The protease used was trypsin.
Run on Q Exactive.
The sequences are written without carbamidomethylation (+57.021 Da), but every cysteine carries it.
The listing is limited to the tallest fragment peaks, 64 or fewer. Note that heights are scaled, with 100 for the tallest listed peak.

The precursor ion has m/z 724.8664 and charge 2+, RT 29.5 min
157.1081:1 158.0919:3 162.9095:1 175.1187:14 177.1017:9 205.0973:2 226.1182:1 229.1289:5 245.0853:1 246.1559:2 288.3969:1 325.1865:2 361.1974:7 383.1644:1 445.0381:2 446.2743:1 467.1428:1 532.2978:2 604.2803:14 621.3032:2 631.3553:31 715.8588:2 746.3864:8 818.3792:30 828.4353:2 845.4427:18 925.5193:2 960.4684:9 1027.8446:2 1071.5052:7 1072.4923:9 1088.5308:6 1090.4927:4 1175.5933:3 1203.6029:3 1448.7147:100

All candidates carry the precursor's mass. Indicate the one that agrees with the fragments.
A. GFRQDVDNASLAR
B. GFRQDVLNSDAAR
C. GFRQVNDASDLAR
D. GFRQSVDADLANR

Best fit: A

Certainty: 99%
Assigned peaks: 157.1081 = y1-H2O, 158.0919 = y1-NH3, 175.1187 = y1, 177.1017 = a2, 205.0973 = b2, 229.1289 = y2-NH3, 246.1559 = y2, 361.1974 = b3, 446.2743 = y4, 604.2803 = b5, 631.3553 = y6, 715.8588 = p-H2O++, 746.3864 = y7, 818.3792 = b7, 845.4427 = y8, 960.4684 = y9, 1071.5052 = y10-NH3, 1072.4923 = b10-H2O, 1088.5308 = y10, 1090.4927 = b10, 1448.7147 = p